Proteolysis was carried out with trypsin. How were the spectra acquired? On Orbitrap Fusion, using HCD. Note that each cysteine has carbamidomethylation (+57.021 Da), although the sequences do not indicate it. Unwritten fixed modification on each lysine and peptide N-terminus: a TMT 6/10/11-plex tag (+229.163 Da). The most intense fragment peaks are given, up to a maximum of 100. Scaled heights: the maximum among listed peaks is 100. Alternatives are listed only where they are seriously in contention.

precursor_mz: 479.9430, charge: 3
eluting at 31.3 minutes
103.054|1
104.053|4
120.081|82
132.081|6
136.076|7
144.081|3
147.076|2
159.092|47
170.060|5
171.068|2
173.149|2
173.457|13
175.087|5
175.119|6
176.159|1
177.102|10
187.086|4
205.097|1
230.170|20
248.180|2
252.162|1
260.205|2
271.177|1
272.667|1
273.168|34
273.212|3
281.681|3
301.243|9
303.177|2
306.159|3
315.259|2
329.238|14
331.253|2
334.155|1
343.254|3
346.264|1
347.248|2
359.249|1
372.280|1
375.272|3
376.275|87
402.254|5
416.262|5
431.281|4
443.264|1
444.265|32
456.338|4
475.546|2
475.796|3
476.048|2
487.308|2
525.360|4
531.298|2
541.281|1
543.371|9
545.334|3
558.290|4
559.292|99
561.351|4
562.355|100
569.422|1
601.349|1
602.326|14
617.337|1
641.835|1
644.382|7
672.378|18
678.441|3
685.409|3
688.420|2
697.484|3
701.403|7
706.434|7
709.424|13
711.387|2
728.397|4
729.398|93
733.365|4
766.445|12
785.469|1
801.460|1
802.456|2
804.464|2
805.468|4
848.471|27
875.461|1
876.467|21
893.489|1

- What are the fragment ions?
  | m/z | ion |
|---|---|
| 120.081 | imm. F |
| 159.092 | imm. W |
| 177.102 | GF-CO internal |
| 205.097 | GF internal |
| 230.170 | cleaved tag |
| 273.168 | y2-NH3++ |
| 281.681 | y2++ |
| 301.243 | a1 |
| 306.159 | FW-CO internal |
| 329.238 | b1 |
| 334.155 | FW internal |
| 359.249 | y1-NH3 |
| 376.275 | y1 |
| 444.265 | b2 |
| 531.298 | a3 |
| 541.281 | b3-H2O |
| 545.334 | y2-NH3 |
| 559.292 | b3 |
| 562.355 | y2 |
| 644.382 | a4 |
| 672.378 | b4 |
| 701.403 | a5 |
| 709.424 | y3 |
| 711.387 | b5-H2O |
| 729.398 | b5 |
| 766.445 | y4 |
| 848.471 | a6 |
| 876.467 | b6 |

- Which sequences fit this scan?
  VN[Deamidated]DIGFWK
Posterior probability: 0.99
Other contenders: none close

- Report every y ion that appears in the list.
  y1, y2, y3 and y4.